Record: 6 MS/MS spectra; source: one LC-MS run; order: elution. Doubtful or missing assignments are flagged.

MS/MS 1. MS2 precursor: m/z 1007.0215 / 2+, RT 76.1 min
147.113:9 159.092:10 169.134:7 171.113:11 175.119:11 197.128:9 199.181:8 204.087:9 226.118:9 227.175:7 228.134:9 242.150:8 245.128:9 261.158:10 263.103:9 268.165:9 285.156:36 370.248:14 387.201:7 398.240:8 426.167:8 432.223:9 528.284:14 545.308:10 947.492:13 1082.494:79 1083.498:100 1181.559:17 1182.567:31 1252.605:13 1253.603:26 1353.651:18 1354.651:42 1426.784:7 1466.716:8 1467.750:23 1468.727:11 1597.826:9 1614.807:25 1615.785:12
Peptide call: IGNIFLTAVPGEFTTMSGR at M+2
How sure: 0.99
PTMs: none
Molecular formula: C90H143N23O27S
Calculated mass: 2010.0244 Da
Explained intensity: 67%
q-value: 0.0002
Fragment ions: 171.113 -> b2; 175.119 -> y1; 268.165 -> internal-AVP; 285.156 -> b3; 370.248 -> a4; 398.240 -> b4; 432.223 -> internal-GNIF; 528.284 -> b5-NH3; 545.308 -> b5; 1082.494 -> y10; 1083.498 -> y10 iso1; 1181.559 -> y11; 1182.567 -> y11 iso1; 1252.605 -> y12; 1253.603 -> y12 iso1; 1353.651 -> y13; 1354.651 -> y13 iso1; 1466.716 -> y14

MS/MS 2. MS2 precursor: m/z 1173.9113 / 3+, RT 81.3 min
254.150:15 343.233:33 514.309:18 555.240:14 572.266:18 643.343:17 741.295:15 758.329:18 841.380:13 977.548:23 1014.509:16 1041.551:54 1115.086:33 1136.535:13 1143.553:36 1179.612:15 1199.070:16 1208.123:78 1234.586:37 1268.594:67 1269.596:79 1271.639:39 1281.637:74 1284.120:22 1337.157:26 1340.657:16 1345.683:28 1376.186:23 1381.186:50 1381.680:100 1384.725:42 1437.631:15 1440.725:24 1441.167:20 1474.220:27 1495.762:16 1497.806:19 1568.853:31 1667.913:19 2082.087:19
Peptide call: ITGANDGEAQFGEFPWMVAILKEEEIEGNPVK at M+1
How sure: 0.99
PTMs: none
Molecular formula: C158H240N38O51S
Calculated mass: 3517.7075 Da
Explained intensity: 69%
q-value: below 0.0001
Fragment ions: 254.150 -> b3-H2O; 343.233 -> y3; 555.240 -> b6-NH3; 572.266 -> b6; 643.343 -> y6; 741.295 -> b8-NH3; 758.329 -> b8; 1014.509 -> y9; 1041.551 -> y18++; 1115.086 -> y19++; 1143.553 -> y10; 1179.612 -> y20++; 1208.123 -> y21++; 1271.639 -> y11; 1281.637 -> y22++; 1337.157 -> y23-NH3++; 1345.683 -> y23++; 1381.186 -> y24++; 1381.680 -> y24++ iso1; 1384.725 -> y12; 1437.631 -> b14; 1474.220 -> y26++; 1497.806 -> y13; 1568.853 -> y14; 1667.913 -> y15; 2082.087 -> y18

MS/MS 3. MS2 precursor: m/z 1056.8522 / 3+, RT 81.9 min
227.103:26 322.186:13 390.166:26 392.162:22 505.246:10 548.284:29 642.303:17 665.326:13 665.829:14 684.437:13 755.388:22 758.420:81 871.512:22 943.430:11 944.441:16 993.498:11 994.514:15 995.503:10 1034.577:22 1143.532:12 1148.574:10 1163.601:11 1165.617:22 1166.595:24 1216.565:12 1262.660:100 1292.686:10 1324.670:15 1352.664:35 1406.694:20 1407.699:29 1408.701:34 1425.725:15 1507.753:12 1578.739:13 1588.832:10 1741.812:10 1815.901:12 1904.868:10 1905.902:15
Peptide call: ITRPLDYYGSWPEYYPMYLPIPEFR at M+2
How sure: 0.90
PTMs: none
Molecular formula: C154H212N32O39S
Calculated mass: 3165.5310 Da
Explained intensity: 71%
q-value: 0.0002
Fragment ions: 227.103 -> internal-PE; 322.186 -> y2; 390.166 -> internal-PEY; 392.162 -> internal-YPM; 505.246 -> internal-PMYL; 548.284 -> y4; 758.420 -> y6; 871.512 -> y7; 944.441 -> b15-NH3++; 1034.577 -> y8; 1148.574 -> b10-H2O; 1165.617 -> y9; 1166.595 -> b10; 1262.660 -> y10; 1324.670 -> a11; 1352.664 -> b11; 1407.699 -> y11-H2O; 1408.701 -> y11-NH3; 1425.725 -> y11; 1578.739 -> b13; 1741.812 -> b14; 1904.868 -> b15

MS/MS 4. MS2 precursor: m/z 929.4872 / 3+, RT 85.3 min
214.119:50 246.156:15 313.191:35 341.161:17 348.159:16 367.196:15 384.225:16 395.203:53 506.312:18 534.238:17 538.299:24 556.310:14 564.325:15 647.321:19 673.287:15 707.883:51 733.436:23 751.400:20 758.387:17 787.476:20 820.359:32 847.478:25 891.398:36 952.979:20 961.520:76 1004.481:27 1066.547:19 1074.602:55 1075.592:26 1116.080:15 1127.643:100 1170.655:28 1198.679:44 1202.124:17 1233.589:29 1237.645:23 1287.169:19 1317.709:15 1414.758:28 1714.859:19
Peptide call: no peptide assigned

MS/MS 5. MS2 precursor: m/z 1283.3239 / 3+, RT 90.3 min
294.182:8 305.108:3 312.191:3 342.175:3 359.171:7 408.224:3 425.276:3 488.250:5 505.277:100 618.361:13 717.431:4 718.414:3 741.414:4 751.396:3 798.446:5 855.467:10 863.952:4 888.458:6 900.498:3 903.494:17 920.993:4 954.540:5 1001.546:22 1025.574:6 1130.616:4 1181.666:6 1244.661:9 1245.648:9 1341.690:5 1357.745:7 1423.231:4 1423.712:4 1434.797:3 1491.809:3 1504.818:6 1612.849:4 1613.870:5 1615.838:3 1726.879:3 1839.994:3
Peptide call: TPLLYYHIPGWTGININ[+0.9840]MEQFLNQVGEVIPNFK at M+1
How sure: 0.65
Could also be: TPLLYYHIPGWTGININMEQ[+0.9840]FLNQVGEVIPNFK at M+1 [0.15]; TPLLYYHIPGWTGININMEQFLNQVGEVIPNFK at M+2 [0.05]; none of these [0.15]
A deamidated peptide is hard to tell from a heavier isotope of the unmodified one.
Fragment ions (first sequence): 294.182 -> y2; 312.191 -> b3; 342.175 -> internal-NQV; 359.171 -> internal-PNF; 408.224 -> y3; 425.276 -> b4; 488.250 -> y4-NH3; 505.277 -> y4; 618.361 -> y5; 717.431 -> y6; 751.396 -> b6; 863.952 -> b15++; 888.458 -> b7; 903.494 -> y8; 1001.546 -> b8; 1130.616 -> y10; 1244.661 -> y11; 1341.690 -> b11; 1357.745 -> y12; 1423.712 -> y25++; 1504.818 -> y13; 1612.849 -> b14; 1615.838 -> y14-NH3; 1726.879 -> b15; 1839.994 -> b16

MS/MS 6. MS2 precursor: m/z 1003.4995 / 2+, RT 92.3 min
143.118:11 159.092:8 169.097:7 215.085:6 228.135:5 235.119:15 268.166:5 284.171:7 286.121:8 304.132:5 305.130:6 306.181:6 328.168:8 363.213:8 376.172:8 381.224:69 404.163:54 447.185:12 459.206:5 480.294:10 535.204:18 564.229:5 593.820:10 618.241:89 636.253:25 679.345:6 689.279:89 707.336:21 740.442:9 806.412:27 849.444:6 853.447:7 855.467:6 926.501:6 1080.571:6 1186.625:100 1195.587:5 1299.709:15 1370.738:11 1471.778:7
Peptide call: C[+39.9949]FIMTALPYADFLVPHK
How sure: 0.70
Could also be: none of these [0.30]
Fragment ions: 235.119 -> internal-PH; 284.171 -> y2; 286.121 -> internal-MTA-H2O; 304.132 -> internal-MTA; 363.213 -> y3-H2O; 376.172 -> a3; 381.224 -> y3; 404.163 -> b3; 447.185 -> internal-PYAD; 480.294 -> y4; 535.204 -> b4; 593.820 -> y10++; 618.241 -> b5-H2O; 636.253 -> b5; 689.279 -> b6-H2O; 707.336 -> internal-PYADFL; 740.442 -> y6; 849.444 -> y15-H2O++; 855.467 -> y7; 926.501 -> y8; 1186.625 -> y10; 1299.709 -> y11; 1370.738 -> y12; 1471.778 -> y13

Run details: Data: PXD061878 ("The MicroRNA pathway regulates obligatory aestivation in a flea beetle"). Sample species: Psylliodes chrysocephalus. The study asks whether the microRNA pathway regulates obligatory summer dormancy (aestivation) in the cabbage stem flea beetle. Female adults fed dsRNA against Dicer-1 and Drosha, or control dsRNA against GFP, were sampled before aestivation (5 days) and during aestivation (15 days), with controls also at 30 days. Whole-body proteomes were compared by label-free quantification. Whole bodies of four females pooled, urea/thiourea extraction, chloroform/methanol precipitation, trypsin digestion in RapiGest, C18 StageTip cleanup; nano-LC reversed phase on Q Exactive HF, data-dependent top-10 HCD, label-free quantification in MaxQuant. The sample: material: whole body, adult females (pool of 4). Digestion enzyme: trypsin. Which fragmentation method? HCD.